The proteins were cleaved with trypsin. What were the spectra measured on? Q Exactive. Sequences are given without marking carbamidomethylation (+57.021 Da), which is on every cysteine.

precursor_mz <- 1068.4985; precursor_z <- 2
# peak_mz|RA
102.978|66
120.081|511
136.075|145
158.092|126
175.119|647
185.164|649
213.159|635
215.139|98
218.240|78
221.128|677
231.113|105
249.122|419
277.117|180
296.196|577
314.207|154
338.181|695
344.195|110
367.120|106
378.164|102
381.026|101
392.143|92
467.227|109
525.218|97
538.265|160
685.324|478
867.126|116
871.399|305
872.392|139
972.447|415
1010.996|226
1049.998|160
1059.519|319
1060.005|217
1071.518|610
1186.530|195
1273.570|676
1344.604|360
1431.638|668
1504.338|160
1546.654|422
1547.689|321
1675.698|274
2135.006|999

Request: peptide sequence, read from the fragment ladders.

Precursor: m/z 1068.4985; charge: 2+; neutral mass: 2134.982 Da.

y series | from C-terminus | start H2O + H+ (19.018):
y1 175.119: +156.101 = R
y2 338.181: +163.062 = Y
y3 467.227: +129.046 = E
y4 538.265: +71.038 = A
y5 685.324: +147.059 = F
y6 871.399: +186.075 = W
y7 972.447: +101.048 = T
y8 1071.518: +99.071 = V
y9 1186.530: +115.012 = D
y10 1273.570: +87.040 = S
y11 1344.604: +71.034 = A
y12 1431.638: +87.034 = S
y13 1546.654: +115.016 = D
y14 1675.698: +129.044 = E
Whole peptide (MH+) minus the last y ion: 460.29 = a stretch that the mass alone does not identify

b ions read from the N-terminal end; the starting point is a proton (1.007):
b2 213.159: +212.152 = possibly L/I + V (order not shown)
b3 314.207: +101.048 = T

Between the cleavages of b 314.207 and y 1675.698, by the precursor mass: 147.09 = F

What the steps support is [212.152 Da]TFEDSASDVTWFAEYR; they leave the rest open.

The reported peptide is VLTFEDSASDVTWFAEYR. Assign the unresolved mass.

VL weighs 212.152, for the gap of 212.152.
Peptide mass: 2134.985 Da (calculated).

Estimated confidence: very high, 99%
Peak assignments:
- 120.081: Imm-F
- 136.075: Imm-Y
- 158.092: y1-NH3
- 175.119: y1
- 185.164: a2
- 213.159: b2
- 221.128: int. TF-CO
- 249.122: int. TF
- 277.117: int. FE
- 296.196: b3-H2O
- 314.207: b3
- 338.181: y2
- 378.164: int. TFE
- 392.143: int. FED
- 467.227: y3
- 538.265: y4
- 685.324: y5
- 871.399: y6
- 972.447: y7
- 1060.005: parent-NH3++
- 1071.518: y8
- 1186.530: y9
- 1273.570: y10
- 1344.604: y11
- 1431.638: y12
- 1546.654: y13
- 1675.698: y14